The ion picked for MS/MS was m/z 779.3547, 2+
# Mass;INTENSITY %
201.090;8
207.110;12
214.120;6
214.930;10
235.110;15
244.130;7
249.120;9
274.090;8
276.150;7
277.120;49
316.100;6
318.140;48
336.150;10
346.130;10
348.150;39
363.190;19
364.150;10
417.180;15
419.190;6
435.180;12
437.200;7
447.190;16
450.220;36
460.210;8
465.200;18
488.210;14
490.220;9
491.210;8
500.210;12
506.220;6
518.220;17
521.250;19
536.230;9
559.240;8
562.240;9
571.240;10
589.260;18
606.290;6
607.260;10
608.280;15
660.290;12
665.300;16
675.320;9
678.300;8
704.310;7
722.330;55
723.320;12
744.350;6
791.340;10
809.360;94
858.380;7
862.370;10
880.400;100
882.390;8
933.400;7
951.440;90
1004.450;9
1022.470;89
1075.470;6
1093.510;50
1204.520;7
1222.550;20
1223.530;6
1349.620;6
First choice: TSFEAAAASGGSASSEK (prob. 0.99)
Modified residues: none
Formula: C63H100N18O28
Precursor mass error: -0.4 ppm
Bond coverage: 13 of 16
From protein: Electron transfer flavoprotein subunit alpha, mitochondrial (Etfa, P13803)
Taxon: Rattus norvegicus
Cleavage: one end was not made by the enzyme
Order taken from the database: T1-F3, E16-K17
Annotated peaks: 276.150 [y2], 363.190 [y3], 450.220 [y4], 521.250 [y5], 608.280 [y6], 665.300 [y7], 722.330 [y8], 809.360 [y9], 880.400 [y10], 951.440 [y11], 1022.470 [y12], 1093.510 [y13], 1222.550 [y14], 336.150 [b3], 465.200 [b4], 536.230 [b5], 678.300 [b7], 704.310 [y8-18], 791.340 [y9-18], 1004.450 [y12-18], 1204.520 [y14-18], 318.140 [b3-18], 447.190 [b4-18], 518.220 [b5-18], 589.260 [b6-18], 660.290 [b7-18], 437.200 [a4], 364.150 [internal-SFE], 419.190 [internal-FEAA]

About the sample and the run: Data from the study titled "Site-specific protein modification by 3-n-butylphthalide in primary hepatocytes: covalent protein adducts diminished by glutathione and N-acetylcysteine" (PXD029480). Taxonomy: Rattus norvegicus. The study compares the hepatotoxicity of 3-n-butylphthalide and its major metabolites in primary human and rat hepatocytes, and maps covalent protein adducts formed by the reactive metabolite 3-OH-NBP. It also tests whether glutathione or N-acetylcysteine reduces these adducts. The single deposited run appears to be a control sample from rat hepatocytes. For digestion, trypsin was used. For these measurements the instrument was Q Exactive HF-X.